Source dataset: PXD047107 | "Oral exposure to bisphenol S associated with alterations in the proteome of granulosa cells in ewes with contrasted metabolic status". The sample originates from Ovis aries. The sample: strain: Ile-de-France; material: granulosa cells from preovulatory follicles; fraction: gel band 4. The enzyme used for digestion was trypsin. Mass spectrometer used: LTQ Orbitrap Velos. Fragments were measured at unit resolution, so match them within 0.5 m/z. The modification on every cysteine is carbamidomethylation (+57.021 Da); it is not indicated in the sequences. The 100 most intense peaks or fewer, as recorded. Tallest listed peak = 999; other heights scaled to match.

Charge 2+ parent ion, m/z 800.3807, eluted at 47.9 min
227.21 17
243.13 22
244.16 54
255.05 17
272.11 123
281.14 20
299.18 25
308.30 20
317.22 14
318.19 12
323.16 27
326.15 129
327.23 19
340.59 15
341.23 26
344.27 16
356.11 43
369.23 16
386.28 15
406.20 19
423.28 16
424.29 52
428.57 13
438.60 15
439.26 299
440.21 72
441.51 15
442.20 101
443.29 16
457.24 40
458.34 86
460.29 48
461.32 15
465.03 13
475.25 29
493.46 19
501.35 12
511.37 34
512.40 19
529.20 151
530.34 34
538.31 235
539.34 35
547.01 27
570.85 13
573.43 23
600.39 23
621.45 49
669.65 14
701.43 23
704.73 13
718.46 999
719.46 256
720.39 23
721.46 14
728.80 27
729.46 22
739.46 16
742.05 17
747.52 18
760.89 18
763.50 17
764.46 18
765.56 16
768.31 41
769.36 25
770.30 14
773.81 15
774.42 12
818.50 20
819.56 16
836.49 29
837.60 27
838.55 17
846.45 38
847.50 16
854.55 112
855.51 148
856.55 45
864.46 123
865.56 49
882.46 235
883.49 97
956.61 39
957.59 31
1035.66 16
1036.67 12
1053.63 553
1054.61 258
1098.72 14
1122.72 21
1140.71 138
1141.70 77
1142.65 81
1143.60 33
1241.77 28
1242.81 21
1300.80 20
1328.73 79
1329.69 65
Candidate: (+42.01)-TTNTSPTHPYWPR 0.99
Calculated monoisotopic mass: 1598.7478 Da | Share of listed intensity explained: 65% | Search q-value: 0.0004 | Order taken from the database: T1-N3, P12-R13
Labelled peaks: 718.46 y5 | 1053.63 y8 | 1054.61 y8 isotope | 719.46 y5 isotope | 882.46 b8 | 529.20 b5-H2O | 855.51 y6 | 1140.71 y9 | 272.11 y2 | 864.46 b8-H2O | 854.55 a8 | 442.20 b4-H2O | 883.49 b8 isotope | 458.34 y3 | 1142.65 b10 | 1328.73 b11 | 1141.70 y9 isotope | 1329.69 b11 isotope | 621.45 y4 | 460.29 b4 | 856.55 y6 isotope | 956.61 y7 | 1143.60 b10 isotope | 1241.77 y10 | 341.23 b3-H2O | 701.43 y5-NH3 | 1242.81 y10 isotope | 1122.72 y9-H2O | 461.32 b4 isotope